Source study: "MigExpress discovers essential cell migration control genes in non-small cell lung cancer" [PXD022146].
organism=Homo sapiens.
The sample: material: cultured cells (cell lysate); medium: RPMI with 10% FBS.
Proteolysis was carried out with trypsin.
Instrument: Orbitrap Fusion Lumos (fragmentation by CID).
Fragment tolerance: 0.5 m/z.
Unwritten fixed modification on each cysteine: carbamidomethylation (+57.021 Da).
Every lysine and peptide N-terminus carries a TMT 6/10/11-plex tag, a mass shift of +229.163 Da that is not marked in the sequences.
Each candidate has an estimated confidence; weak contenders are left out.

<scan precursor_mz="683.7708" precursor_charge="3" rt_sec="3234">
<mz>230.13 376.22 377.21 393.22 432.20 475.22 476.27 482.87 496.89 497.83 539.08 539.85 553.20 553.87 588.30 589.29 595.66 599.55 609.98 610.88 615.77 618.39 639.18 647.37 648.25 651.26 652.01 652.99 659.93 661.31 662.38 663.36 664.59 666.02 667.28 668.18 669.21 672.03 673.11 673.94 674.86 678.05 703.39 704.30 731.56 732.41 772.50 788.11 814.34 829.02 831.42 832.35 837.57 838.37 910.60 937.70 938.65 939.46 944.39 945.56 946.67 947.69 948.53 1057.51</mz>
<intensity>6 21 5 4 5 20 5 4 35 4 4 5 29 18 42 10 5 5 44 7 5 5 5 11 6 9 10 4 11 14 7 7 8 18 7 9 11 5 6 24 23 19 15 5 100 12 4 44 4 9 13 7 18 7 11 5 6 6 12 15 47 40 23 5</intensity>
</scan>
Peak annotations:
376.22: y1+
377.21: y1+ isotope
393.22: b1+
432.20: b3++
475.22: y2+
476.27: y2+ isotope
496.89: b4++
553.20: b5++ or y10+++
588.30: y3+
589.29: y3+ isotope
609.98: b6++
673.94: b7++
678.05: precursor-H2O+++
703.39: y4+
704.30: y4+ isotope
731.56: b8++
772.50: y9++
788.11: b9++
831.42: y5+
832.35: y5+ isotope
837.57: b10++
944.39: y6+
1057.51: y7+
Plausible peptides: {"YLKEILQDLVK": 0.99}
Modified residues: only the fixed ones
Calculated monoisotopic mass: 2048.2854 Da
Intensity explained: 53%
Source protein: Proteasome adapter and scaffold protein ECM29 (ECPAS, Q5VYK3)
Position in protein: 1159-1169
Taxon: Homo sapiens